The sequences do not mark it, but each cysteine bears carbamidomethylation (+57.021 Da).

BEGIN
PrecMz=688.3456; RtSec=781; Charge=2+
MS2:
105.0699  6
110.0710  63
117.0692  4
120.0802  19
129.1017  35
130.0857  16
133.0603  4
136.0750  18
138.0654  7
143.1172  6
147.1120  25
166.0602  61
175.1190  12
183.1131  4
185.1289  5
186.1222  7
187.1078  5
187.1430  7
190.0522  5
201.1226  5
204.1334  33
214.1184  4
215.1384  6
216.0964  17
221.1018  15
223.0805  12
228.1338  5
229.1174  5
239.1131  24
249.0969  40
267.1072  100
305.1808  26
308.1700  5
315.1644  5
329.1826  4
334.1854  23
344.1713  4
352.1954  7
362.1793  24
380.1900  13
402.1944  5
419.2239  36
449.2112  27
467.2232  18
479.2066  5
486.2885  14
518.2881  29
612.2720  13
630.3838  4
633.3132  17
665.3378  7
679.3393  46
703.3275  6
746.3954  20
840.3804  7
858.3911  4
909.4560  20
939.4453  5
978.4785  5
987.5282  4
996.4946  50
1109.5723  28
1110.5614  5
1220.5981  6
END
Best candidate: [Formyl]-HTLSYLDVNTGK
Estimated probability: 90%
Modifications: formylation on the N-terminus | Elemental formula: C60H94N16O21 | Share of listed intensity explained: 83% | Bond coverage: 11 of 11 | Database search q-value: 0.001 | Protein: Succinate dehydrogenase [ubiquinone] flavoprotein subunit, mitochondrial (sdhA, Q9U3X4) | Organism: Dictyostelium discoideum | Observed mass: 1374.677 Da | Order not fixed by the main ion series: none
Assigned peaks: 147.1120 is y1, 204.1334 is y2, 305.1808 is y3, 419.2239 is y4, 518.2881 is y5, 633.3132 is y6, 746.3954 is y7, 909.4560 is y8, 996.4946 is y9, 1109.5723 is y10, 166.0602 is b1, 267.1072 is b2, 380.1900 is b3, 467.2232 is b4, 858.3911 is b7, 129.1017 is y1-H2O, 130.0857 is y1-NH3, 186.1222 is y2-H2O, 187.1078 is y2-NH3, 402.1944 is y4-NH3, 978.4785 is y9-H2O, 249.0969 is b2-H2O, 362.1793 is b3-H2O, 449.2112 is b4-H2O, 612.2720 is b5-H2O, 840.3804 is b7-H2O, 939.4453 is b8-H2O, 138.0654 is a1, 239.1131 is a2, 352.1954 is a3, 679.3393 is parent-H2O^2, 183.1131 is internal LS-H2O, 187.1430 is internal TL-CO, 201.1226 is internal LS, 214.1184 is internal VN, 215.1384 is internal TL, 216.0964 is internal NT, 229.1174 is internal LD, 315.1644 is internal VNT, 110.0710 is Imm-H, 136.0750 is Imm-Y

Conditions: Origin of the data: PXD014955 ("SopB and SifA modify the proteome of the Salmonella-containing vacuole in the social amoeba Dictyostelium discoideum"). The study's record names Dictyostelium discoideum and Salmonella enterica subsp. enterica serovar Typhimurium str. 14028S. Vacuole-enriched fractions run on NuPAGE 4-12% gel, each lane cut into 10 slices, reduced, alkylated, in-gel trypsin digestion, C18 desalting; nano-LC (EASY-nLC 1000, 15 cm C18, 30 min gradient) on Q Exactive Plus, DDA top-10 HCD. Sample conditions: fraction: gel slice 4. The digestion used trypsin. How were the ions fragmented? By HCD.